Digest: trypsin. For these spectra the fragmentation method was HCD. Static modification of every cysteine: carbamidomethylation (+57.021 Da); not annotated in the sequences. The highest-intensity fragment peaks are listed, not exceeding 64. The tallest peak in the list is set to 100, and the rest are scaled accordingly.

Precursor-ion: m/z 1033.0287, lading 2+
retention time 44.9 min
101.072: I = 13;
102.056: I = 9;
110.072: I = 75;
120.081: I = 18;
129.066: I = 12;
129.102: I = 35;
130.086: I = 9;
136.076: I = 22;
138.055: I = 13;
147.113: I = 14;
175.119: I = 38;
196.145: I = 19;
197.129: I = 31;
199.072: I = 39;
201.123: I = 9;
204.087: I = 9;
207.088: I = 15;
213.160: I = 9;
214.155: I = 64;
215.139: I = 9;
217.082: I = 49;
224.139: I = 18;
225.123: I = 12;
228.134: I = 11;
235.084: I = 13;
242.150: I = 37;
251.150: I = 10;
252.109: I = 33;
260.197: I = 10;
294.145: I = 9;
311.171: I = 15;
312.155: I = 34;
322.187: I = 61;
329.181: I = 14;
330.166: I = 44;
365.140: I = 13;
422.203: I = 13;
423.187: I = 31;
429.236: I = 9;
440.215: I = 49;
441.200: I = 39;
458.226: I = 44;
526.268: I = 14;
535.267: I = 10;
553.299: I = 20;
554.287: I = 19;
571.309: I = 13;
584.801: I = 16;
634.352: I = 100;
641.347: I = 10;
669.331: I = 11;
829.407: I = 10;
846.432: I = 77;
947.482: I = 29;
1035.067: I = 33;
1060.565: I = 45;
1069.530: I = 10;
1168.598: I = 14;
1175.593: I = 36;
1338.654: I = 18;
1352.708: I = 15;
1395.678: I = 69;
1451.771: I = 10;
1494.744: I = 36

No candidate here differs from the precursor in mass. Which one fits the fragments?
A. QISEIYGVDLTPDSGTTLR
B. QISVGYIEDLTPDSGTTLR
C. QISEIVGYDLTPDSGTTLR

Result: C, QISEIVGYDLTPDSGTTLR. Tally of matched b and y ions: 11 for A, 8 for B and 13 for C.

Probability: 0.99
Fragment matches: 101.072 -> a1, 102.056 -> E immonium, 136.076 -> Y immonium, 175.119 -> y1, 197.129 -> internal LT-H2O, 199.072 -> internal SE-H2O, 201.123 -> internal IS, 213.160 -> internal IV, 214.155 -> a2, 215.139 -> internal LT, 217.082 -> internal SE, 224.139 -> b2-H2O, 225.123 -> b2-NH3, 242.150 -> b2, 311.171 -> b3-H2O, 312.155 -> b3-NH3, 329.181 -> b3, 330.166 -> internal ISE, 429.236 -> internal SEIV, 440.215 -> b4-H2O, 441.200 -> b4-NH3, 458.226 -> b4, 553.299 -> b5-H2O, 554.287 -> b5-NH3, 571.309 -> b5, 634.352 -> y6, 829.407 -> y8-NH3, 846.432 -> y8, 947.482 -> y9, 1060.565 -> y10, 1175.593 -> y11, 1338.654 -> y12, 1395.678 -> y13, 1494.744 -> y14